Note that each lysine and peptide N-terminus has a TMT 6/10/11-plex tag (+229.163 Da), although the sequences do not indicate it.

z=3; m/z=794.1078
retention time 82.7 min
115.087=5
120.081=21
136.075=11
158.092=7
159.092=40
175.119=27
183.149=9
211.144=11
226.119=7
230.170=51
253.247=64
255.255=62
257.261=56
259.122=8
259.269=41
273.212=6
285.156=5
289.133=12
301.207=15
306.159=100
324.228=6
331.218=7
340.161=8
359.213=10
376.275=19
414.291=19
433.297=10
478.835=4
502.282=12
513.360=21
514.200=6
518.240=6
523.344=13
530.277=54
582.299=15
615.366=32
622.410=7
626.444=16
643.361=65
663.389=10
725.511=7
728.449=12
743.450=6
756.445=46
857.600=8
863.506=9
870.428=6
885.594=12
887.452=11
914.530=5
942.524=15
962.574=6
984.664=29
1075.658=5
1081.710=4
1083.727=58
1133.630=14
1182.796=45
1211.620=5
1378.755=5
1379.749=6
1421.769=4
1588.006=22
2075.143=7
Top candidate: EGNLIWPLLLDNVRPDMR, probability 0.99
PTMs: only the fixed ones
Calculated monoisotopic mass: 2379.2936 Da
Error: +3.4 ppm
Explained intensity: 44%
Bonds covered: 9 of 17
From protein: NADP-dependent glyceraldehyde-3-phosphate dehydrogenase (GAPN, P81406)
Protein positions: 369-386
Ions assigned: 158.092: y1-NH3; 159.092: imm. W; 175.119: y1; 230.170: intact tag; 285.156: internal-GNL; 289.133: y2-NH3; 306.159: y2; 324.228: internal-PLL; 331.218: a1; 359.213: b1; 502.282: a3; 518.240: y4; 530.277: b3; 615.366: a4; 643.361: b4; 728.449: a5; 756.445: b5; 870.428: y7-NH3; 887.452: y7; 914.530: a6; 942.524: b6; 1211.620: y10-NH3; 1421.769: y12-NH3; 2075.143: b16
Likely co-fragmented peptide: AIVIVTVTEGK (2+), giving 376.275: y1; 414.291: b2; 433.297: y2; 513.360: b3; 626.444: b4; 663.389: y4; 725.511: b5; 863.506: y6; 962.574: y7; 1075.658: y8

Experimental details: Species sampled: Lathyrus oleraceus subsp. oleraceus. Sample details: material: seed protein isolate. Peptides were generated by digestion with trypsin. Instrument for these spectra: Q Exactive.